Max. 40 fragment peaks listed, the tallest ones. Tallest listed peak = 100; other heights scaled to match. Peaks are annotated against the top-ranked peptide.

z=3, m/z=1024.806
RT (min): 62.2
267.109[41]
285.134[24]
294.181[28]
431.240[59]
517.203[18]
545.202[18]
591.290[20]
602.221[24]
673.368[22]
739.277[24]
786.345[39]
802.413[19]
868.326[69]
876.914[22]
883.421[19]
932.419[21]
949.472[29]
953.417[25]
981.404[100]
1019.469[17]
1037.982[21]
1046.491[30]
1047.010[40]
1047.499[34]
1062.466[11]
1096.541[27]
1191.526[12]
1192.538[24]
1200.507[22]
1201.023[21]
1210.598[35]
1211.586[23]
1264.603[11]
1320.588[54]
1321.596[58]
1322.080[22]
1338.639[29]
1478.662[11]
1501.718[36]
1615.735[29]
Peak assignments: {"EH internal": 267.109, "HF internal": 285.134, "y2": 294.181, "y3": 431.240, "a4": 517.203, "b4": 545.202, "PLEHN internal": 591.290, "b5": 602.221, "y5": 673.368, "b6": 739.277, "b13++": 786.345, "y6": 802.413, "b7": 868.326, "y13++": 876.914, "y14-H2O++": 932.419, "y7": 949.472, "a8": 953.417, "b8": 981.404, "y16-NH3++": 1037.982, "y16++": 1046.491, "b17++": 1062.466, "y8": 1096.541, "b10": 1191.526, "b19++": 1200.507, "y9": 1210.598, "y20++": 1264.603, "b11": 1320.588, "b21++": 1321.596, "y10": 1338.639, "y11": 1501.718, "y12": 1615.735}
Peptide: YDEHGHEIPLEHNYQNFFELEHFK (prob. 0.99)
Intensity explained: 82%
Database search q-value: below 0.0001
Stretches of unproven order: Y1-H4, P9-L10, L20-E21, F23-K24

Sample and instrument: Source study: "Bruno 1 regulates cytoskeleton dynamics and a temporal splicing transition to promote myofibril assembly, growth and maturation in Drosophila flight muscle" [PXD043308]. organism=Drosophila melanogaster. The sample: material: flight muscle. For digestion, trypsin was used. Data were collected with HCD fragmentation on Q Exactive HF.